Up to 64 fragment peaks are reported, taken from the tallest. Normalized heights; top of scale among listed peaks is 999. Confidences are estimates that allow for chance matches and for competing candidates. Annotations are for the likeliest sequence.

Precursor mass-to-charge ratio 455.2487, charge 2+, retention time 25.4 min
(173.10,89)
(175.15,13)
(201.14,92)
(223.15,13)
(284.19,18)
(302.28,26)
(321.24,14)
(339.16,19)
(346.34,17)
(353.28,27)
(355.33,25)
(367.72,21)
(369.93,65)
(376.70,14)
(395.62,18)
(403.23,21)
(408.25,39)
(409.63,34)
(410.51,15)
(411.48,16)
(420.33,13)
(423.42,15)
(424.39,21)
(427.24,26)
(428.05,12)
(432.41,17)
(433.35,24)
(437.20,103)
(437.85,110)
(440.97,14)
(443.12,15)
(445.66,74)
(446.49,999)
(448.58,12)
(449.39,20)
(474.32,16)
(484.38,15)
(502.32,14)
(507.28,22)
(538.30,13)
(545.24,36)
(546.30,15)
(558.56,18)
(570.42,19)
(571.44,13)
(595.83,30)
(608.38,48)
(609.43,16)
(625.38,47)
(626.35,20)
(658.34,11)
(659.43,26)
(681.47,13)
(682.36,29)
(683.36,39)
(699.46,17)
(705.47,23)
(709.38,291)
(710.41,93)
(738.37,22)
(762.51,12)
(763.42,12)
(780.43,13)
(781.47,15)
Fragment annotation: 408.25: y4, 507.28: y5 +V, 608.38: y6 +T, 709.38: y7 +T, 355.33: y7 2+, 201.14: b2 +SL, 302.28: b3 +T, 403.23: b4 +T, 173.10: a2, 446.49: parent-H2O 2+, 609.43: y6 isotope, 710.41: y7 isotope
Best candidate: SLTTVSSSK
Match confidence: 0.99
Other possibilities: none
Mods: none; Error: +1.5 ppm; Bonds covered: 4 of 8; Neutral mass: 908.483 Da

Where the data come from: The sample: run type: standard; material: synthetic tryptic peptide pool. Fragment spectra were generated by CID and measured on Orbitrap Fusion ETD. Fragment masses are of low resolution, good to about 0.5 m/z. No biological sample was used; the peptides were synthesised.